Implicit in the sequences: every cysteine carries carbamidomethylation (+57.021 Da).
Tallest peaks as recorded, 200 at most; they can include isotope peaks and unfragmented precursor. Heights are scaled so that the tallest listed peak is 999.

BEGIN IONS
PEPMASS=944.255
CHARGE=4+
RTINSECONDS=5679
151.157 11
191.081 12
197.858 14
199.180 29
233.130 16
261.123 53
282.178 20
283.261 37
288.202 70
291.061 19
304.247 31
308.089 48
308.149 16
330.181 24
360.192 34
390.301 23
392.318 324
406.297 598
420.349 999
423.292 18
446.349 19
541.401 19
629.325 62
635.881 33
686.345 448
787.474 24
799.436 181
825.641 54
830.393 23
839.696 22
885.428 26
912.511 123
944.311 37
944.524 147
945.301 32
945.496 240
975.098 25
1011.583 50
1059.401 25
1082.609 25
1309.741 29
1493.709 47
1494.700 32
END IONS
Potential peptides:
1) FSIVMNELSGSDNVPYVVTLLSVINAVILGPEDLR - 0.90
PTMs: none | Molecular formula: C170H277N41O53S | Share of listed intensity explained: 27% | Bond coverage: 9 of 34 | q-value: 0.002 | From protein: Inverted formin-2 (INF2, Q27J81) | Location: 178-212
Fragment annotation: 288.202: y2, 629.325: y5, 686.345: y6, 799.436: y7, 912.511: y8, 1011.583: y9, 1082.609: y10, 1309.741: y12, 1493.709: b14, 330.181: b3-H2O, 360.192: VPY internal, 1494.700: b14 M+1

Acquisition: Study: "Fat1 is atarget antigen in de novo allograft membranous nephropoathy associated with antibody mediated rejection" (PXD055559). The sample derives from Homo sapiens. Glomeruli laser-microdissected from 10 µm FFPE kidney sections, heat-extracted, trypsin-digested; nanoLC-ESI-MS/MS on Q Exactive or Orbitrap Exploris 480 with Ultimate 3000 RSLCnano, data-dependent acquisition, label-free. Sample details: material: kidney allograft glomeruli (laser-microdissected, FFPE). Digestion of the proteins employed trypsin.